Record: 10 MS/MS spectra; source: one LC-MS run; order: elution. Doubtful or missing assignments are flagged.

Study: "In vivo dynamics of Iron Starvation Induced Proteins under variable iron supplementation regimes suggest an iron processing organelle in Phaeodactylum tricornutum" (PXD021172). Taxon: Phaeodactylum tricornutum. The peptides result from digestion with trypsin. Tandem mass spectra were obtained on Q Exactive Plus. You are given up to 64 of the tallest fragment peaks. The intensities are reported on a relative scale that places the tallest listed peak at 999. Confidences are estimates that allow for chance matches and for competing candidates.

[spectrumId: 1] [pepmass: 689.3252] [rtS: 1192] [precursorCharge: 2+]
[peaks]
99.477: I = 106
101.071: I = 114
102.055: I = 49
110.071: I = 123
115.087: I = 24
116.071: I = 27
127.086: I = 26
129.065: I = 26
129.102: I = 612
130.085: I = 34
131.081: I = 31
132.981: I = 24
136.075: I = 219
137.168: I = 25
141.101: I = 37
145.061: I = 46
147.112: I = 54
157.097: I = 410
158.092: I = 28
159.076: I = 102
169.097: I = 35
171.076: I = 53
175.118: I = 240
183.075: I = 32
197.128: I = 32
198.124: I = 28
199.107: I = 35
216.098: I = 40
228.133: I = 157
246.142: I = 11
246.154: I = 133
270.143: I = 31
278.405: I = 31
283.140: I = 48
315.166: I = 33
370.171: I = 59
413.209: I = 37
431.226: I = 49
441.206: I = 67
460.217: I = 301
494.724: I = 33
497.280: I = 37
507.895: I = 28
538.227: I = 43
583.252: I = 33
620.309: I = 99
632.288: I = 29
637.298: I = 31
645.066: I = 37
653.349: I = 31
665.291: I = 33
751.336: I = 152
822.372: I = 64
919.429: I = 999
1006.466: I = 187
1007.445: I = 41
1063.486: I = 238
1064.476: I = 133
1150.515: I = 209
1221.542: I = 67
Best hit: GVASGSPANVM(diox)EAR (confidence 0.90)
Molecular formula: C54H92N18O22S | Mass error: +0.3 ppm | Intensity explained: 73% | Stretches of unproven order: G1-V2, M11-E12
Peak labels: {"919.429": "y8+", "129.102": "a2+", "157.097": "b2+", "460.217": "y8++", "175.118": "y1+", "1063.486": "y10+", "1150.515": "y11+", "1006.466": "y9+", "228.133": "b3+", "751.336": "y6+", "246.154": "y2+", "159.076": "internal-AS", "441.206": "b6-H2O+", "1221.542": "y12+", "822.372": "y7+", "370.171": "internal-SPAN", "102.055": "imm. E", "283.140": "internal-PAN", "145.061": "internal-SG", "538.227": "y4+", "216.098": "internal-ASG", "141.101": "internal-PA-CO", "169.097": "internal-PA", "494.724": "y9-H2O++", "315.166": "b4+", "131.081": "internal-AS-CO", "637.298": "y5+", "158.092": "y1-NH3+"}

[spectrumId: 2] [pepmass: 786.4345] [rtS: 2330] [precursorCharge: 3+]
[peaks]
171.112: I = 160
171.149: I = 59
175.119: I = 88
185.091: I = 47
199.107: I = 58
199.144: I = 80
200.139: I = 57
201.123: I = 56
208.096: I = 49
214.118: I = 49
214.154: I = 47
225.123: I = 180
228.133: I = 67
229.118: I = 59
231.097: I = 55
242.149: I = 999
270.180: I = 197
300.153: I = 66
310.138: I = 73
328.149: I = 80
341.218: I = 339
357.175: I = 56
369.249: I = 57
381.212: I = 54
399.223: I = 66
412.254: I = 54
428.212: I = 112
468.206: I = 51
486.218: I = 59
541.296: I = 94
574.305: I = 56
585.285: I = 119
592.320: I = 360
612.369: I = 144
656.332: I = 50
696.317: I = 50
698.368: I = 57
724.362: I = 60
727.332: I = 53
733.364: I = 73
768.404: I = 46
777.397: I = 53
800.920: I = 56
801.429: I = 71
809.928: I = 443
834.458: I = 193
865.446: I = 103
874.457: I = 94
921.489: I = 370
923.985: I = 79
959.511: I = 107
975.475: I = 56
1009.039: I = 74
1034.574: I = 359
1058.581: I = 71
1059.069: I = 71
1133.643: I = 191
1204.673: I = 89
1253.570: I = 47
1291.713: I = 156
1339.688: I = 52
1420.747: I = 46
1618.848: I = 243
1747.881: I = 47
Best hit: LQVVAVEPTESAVLSGGKPGPH(cam)K (confidence 0.70)
Peak labels: {"242.149": "b2+", "809.928": "y16++", "921.489": "y9+", "592.320": "y5+", "1034.574": "y10+", "341.218": "b3+", "1618.848": "y16+", "270.180": "internal-VVA", "834.458": "y8+", "1133.643": "y11+", "225.123": "b2-NH3+", "171.112": "internal-VA", "1291.713": "y13+", "585.285": "internal-PTESAV", "959.511": "y19++", "865.446": "y17-H2O++", "874.457": "y17++", "1204.673": "y12+", "199.144": "internal-VV", "328.149": "internal-EPT", "923.985": "y18++", "1009.039": "b21++", "310.138": "internal-EPT-H2O", "1058.581": "y21++", "801.429": "y16-NH3++", "228.133": "internal-QV", "300.153": "internal-AVE", "399.223": "internal-VAVE", "171.149": "internal-VV-CO", "486.218": "internal-PTESA", "229.118": "internal-VE", "199.107": "internal-PT", "200.139": "internal-QV-CO", "369.249": "internal-VVAV", "201.123": "internal-LS", "800.920": "y16-H2O++", "231.097": "internal-TE", "1747.881": "y17+", "214.154": "a2+", "1420.747": "y14+"}

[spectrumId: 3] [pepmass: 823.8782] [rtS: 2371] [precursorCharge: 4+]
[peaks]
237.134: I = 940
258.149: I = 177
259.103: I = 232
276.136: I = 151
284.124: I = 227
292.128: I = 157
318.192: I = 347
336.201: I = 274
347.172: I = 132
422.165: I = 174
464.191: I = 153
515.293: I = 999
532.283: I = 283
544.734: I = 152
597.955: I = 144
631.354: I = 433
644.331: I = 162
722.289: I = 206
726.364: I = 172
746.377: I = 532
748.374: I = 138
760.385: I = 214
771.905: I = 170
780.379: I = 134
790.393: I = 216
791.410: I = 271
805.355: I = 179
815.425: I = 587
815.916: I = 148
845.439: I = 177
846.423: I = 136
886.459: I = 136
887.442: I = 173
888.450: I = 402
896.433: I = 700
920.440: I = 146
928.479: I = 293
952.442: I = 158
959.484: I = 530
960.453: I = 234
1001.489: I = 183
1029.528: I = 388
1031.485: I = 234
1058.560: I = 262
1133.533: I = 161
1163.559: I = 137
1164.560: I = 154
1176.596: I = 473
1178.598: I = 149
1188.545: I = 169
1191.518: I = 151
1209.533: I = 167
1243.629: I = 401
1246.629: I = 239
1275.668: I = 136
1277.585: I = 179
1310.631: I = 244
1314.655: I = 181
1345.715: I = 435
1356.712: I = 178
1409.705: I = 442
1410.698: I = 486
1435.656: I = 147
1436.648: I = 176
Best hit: (cam)-SNYYHPVGFSYEPDGAHANKDELEPGVSR (confidence 0.30)
Peak labels: {"515.293": "y5+", "896.433": "y17++", "1243.629": "y11+", "259.103": "b2+", "284.124": "internal-EPG", "790.393": "y15++", "722.289": "b5+", "1001.489": "y9+", "1314.655": "y12+", "1277.585": "y24-NH3++", "258.149": "y5++", "422.165": "b3+", "726.364": "y13++", "1209.533": "b10+", "644.331": "y6+", "952.442": "y18-NH3++", "292.128": "internal-GFS", "464.191": "internal-YYH", "1191.518": "b10-H2O+", "597.955": "y17+++", "886.459": "y8+"}

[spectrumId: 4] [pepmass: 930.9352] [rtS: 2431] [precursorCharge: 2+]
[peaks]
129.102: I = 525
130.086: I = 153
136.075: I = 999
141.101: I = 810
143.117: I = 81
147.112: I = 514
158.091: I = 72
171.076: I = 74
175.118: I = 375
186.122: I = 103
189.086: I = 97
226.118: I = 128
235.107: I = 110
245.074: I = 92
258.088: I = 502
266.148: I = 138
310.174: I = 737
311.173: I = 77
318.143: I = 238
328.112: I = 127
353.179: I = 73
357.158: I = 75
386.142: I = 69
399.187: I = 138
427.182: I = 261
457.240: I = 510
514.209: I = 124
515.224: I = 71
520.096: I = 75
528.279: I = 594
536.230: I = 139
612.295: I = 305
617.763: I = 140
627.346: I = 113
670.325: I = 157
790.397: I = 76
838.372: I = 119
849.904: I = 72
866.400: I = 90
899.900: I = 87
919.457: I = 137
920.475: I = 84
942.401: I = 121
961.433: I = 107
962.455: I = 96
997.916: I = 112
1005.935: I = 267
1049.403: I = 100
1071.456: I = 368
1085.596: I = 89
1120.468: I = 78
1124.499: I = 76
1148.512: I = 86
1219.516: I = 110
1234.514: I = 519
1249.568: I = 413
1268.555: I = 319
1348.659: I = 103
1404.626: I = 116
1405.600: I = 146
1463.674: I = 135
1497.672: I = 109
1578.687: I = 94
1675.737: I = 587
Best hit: K(cam)PDDVSQDEYVAFYK (confidence 0.60); or (cam)-KPDDVSQDEYVAFYK (confidence 0.25)
The site of the modification is ambiguous.
Peak labels (first sequence): {"136.075": "imm. Y", "310.174": "y2+", "528.279": "y4+", "1675.737": "y14+", "129.102": "y1-H2O+", "1234.514": "b10+", "147.112": "y1+", "457.240": "y3+", "1249.568": "y10+", "1071.456": "b9+", "612.295": "b5+", "427.182": "internal-PDDV", "130.086": "y1-NH3+", "617.763": "b10++", "536.230": "b9++", "266.148": "b2-NH3+", "919.457": "y7+", "1463.674": "y12+", "328.112": "internal-PDD", "514.209": "internal-PDDVS", "942.401": "b8+", "838.372": "y14++", "1404.626": "b12+", "627.346": "y5+", "1578.687": "y13+", "245.074": "internal-DE", "790.397": "y6+"}

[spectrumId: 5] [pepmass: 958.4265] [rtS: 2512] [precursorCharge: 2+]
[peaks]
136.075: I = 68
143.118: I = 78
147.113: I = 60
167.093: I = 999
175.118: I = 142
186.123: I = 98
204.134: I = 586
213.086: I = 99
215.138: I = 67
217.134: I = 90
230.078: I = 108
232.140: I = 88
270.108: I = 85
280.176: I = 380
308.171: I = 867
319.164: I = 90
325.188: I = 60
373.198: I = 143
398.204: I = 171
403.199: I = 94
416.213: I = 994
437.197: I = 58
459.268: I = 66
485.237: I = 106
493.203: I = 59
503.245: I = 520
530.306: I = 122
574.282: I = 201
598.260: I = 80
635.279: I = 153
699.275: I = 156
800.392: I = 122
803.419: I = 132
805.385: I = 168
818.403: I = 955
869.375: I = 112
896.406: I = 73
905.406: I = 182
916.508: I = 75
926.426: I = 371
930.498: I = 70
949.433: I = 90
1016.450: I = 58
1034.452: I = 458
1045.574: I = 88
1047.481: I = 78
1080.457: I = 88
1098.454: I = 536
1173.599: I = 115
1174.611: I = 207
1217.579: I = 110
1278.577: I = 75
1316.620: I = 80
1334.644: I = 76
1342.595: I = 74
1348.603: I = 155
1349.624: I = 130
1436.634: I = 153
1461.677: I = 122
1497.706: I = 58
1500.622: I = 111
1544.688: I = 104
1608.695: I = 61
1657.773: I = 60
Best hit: H(cam)LM(ox)EDGLGGDPFASPDGK (confidence 0.55); or (cam)-HLM(ox)EDGLGGDPFASPDGK (confidence 0.15)
The site of the modification is ambiguous.
Peak labels (first sequence): {"167.093": "a1+", "416.213": "y4+", "818.403": "y8+", "308.171": "b2+", "204.134": "y2+", "1098.454": "b10+", "503.245": "y5+", "1034.452": "b10-CH4SO+", "280.176": "a2+", "926.426": "p-CH4SO++", "574.282": "y6+", "398.204": "y4-H2O+", "805.385": "b7-CH4SO+", "699.275": "b5+", "1436.634": "b14-CH4SO+", "635.279": "b5-CH4SO+", "800.392": "y8-H2O+", "869.375": "b7+", "1500.622": "b14+", "1217.579": "y13+", "230.078": "internal-GGD", "485.237": "y5-H2O+", "1544.688": "y16-CH4SO+", "213.086": "internal-DP", "186.123": "y2-H2O+", "403.199": "internal-PFAS", "949.433": "p-H2O++", "319.164": "y3+", "270.108": "internal-GDP", "598.260": "b11++", "1047.481": "y11+", "1278.577": "b12-CH4SO+", "1608.695": "y16+", "1657.773": "y17-CH4SO+", "147.113": "y1+", "437.197": "b3-H2O+"}

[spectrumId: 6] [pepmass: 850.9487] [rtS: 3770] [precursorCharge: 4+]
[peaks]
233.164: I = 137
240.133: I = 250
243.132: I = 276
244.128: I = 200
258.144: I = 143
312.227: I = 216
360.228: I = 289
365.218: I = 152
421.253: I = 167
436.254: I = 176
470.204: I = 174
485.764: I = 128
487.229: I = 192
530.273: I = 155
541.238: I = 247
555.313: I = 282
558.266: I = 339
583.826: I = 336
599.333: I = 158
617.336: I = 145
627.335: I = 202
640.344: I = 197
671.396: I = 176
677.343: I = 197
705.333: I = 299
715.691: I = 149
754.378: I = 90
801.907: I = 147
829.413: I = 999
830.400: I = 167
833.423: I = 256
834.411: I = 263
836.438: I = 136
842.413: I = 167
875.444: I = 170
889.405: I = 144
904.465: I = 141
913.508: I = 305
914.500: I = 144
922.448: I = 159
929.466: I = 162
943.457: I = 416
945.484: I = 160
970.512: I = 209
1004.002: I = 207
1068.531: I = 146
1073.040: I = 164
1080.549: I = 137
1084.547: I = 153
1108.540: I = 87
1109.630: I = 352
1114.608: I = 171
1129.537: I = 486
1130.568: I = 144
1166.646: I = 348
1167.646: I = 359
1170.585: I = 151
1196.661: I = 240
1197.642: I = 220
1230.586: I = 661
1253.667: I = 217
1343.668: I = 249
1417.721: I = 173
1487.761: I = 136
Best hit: unidentified

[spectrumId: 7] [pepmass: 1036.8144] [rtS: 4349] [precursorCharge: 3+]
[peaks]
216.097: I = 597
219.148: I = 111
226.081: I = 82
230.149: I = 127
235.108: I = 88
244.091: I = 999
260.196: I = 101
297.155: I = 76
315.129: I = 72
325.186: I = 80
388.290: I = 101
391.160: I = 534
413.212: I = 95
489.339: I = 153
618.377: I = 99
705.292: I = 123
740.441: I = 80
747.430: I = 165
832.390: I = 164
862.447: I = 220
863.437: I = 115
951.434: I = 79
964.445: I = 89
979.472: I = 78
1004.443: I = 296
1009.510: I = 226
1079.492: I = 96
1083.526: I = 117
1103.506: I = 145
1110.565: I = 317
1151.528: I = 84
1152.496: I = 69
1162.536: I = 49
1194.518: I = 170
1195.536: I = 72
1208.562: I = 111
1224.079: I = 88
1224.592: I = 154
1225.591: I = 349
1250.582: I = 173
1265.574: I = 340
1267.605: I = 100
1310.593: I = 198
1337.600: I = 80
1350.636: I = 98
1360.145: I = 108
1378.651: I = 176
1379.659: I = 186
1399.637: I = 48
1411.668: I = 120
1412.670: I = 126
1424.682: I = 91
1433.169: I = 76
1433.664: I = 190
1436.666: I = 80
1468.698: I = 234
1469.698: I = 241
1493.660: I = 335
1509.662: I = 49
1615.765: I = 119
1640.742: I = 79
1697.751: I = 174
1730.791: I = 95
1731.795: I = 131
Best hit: (cam)-GEFVGDFRNDAIDFGWDTFDEETKLK (confidence 0.70)
Peak labels: {"244.091": "b2+", "216.097": "a2+", "391.160": "b3+", "1225.591": "y10+", "1493.660": "b13+", "1110.565": "y9+", "1469.698": "y12+ iso1", "1468.698": "y12+", "1009.510": "y8+", "862.447": "y7+", "1433.664": "y24++ iso1", "1379.659": "b12+ iso1", "1378.651": "b12+", "1697.751": "b15+", "1194.518": "b10+", "747.430": "y6+", "489.339": "y4+", "1731.795": "y14+ iso1", "230.149": "internal-TK", "1412.670": "y11+ iso1", "1411.668": "y11+", "1615.765": "y13+", "1208.562": "y10-NH3+", "388.290": "y3+", "260.196": "y2+", "618.377": "y5+", "1350.636": "y23-H2O++", "1079.492": "b9+", "1730.791": "y14+", "1224.079": "y20++", "226.081": "b2-H2O+", "1640.742": "b14+", "1433.169": "y24++"}

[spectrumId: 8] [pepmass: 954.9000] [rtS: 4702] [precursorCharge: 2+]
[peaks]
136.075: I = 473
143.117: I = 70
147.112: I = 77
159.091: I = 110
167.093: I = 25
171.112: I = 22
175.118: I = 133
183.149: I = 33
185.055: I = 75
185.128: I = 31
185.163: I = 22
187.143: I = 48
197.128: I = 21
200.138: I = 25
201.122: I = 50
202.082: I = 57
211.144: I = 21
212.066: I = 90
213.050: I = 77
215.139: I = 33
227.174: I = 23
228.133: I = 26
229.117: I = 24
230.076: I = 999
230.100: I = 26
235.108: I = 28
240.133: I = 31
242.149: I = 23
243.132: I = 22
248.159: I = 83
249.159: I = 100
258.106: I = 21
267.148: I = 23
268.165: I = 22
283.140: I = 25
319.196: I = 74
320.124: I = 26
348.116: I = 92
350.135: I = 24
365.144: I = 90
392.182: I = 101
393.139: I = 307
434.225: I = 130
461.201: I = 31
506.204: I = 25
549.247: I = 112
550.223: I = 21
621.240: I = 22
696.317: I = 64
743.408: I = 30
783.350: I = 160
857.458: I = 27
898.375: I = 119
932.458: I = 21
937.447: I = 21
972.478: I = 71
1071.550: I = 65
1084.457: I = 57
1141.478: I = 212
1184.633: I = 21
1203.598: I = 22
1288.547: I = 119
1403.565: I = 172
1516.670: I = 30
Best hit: N(deam)NYIDFGWDSFDDATK (confidence 0.55); or NN(deam)YIDFGWDSFDDATK (confidence 0.45)
The site of the modification is ambiguous.
Peak labels (first sequence): {"230.076": "b2+", "136.075": "imm. Y", "393.139": "b3+", "1141.478": "y10+", "1403.565": "y12+", "783.350": "y7+", "434.225": "y4+", "898.375": "y8+", "1288.547": "y11+", "549.247": "y5+", "159.091": "imm. W", "392.182": "internal-YID", "365.144": "a3+", "212.066": "b2-H2O+", "248.159": "y2+", "147.112": "y1+", "213.050": "b2-NH3+", "319.196": "y3+", "696.317": "y6+", "1084.457": "y9+", "202.082": "a2+", "201.122": "internal-ID-CO", "1516.670": "y13+", "235.108": "internal-SF", "320.124": "internal-DFG", "506.204": "internal-DFGW", "229.117": "internal-ID", "350.135": "internal-DSF"}

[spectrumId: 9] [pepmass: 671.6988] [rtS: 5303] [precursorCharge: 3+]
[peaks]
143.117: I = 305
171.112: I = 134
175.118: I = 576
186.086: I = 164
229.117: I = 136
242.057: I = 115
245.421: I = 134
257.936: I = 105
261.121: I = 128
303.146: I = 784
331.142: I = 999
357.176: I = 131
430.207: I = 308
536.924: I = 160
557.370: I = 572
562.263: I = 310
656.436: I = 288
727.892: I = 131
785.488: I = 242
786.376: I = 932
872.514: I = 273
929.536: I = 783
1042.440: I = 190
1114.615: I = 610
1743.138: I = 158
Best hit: (cam)-C(cam)IVDQLLGQGSEVVALVR (confidence 0.70)
Peak labels: {"331.142": "b2+", "786.376": "b6+", "303.146": "a2+", "929.536": "y9+", "1114.615": "y11+", "175.118": "y1+", "557.370": "y5+", "430.207": "b3+", "143.117": "internal-LG-CO", "656.436": "y6+", "872.514": "y8+", "785.488": "y7+", "186.086": "internal-GQ", "229.117": "internal-EV", "171.112": "internal-LG", "357.176": "internal-DQL"}

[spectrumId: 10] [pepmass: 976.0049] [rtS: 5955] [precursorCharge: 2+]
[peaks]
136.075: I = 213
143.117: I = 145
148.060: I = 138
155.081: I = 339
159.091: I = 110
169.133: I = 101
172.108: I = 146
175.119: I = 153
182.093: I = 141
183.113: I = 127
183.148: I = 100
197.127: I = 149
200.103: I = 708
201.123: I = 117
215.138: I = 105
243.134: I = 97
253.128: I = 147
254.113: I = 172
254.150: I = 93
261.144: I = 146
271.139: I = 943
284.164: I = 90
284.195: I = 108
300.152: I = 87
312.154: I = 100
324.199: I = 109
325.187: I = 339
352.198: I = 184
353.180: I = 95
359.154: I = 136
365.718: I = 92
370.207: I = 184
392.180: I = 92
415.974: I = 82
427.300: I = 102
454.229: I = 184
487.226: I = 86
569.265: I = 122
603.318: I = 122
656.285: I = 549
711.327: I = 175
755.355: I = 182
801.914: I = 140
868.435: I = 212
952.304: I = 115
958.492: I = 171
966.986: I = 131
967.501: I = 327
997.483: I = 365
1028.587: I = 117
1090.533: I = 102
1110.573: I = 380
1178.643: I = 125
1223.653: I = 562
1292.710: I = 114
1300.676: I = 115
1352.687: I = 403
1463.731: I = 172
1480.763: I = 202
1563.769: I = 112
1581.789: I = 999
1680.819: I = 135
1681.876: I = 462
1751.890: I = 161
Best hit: not identified